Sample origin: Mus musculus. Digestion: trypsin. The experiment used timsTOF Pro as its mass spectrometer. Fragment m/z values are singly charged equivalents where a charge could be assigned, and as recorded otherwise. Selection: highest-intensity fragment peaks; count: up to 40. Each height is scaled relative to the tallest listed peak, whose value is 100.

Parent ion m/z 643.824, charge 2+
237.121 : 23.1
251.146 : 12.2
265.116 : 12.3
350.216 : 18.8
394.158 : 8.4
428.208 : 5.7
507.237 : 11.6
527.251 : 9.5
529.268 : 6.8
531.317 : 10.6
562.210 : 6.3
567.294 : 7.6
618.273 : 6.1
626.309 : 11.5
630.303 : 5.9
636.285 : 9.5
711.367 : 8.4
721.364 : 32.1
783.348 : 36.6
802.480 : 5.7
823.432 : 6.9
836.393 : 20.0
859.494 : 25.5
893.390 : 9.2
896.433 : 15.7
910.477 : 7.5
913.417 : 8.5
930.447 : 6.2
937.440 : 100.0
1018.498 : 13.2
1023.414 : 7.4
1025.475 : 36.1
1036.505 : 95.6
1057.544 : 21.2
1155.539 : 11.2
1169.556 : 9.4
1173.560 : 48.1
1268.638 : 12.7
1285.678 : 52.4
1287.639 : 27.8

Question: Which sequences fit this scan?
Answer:
1. LHVTDTGVGMTR (almost certain, 99%)

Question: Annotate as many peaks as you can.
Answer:
251.146 → b2
350.216 → b3
721.364 → y7
823.432 → b8
836.393 → y8
937.440 → y9
1018.498 → y10-H2O
1036.505 → y10
1155.539 → y11-H2O
1173.560 → y11

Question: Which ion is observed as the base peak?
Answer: The peak at m/z 937.440 is assigned to y9, which represents the last 9 residues (TDTGVGMTR), charge 1+.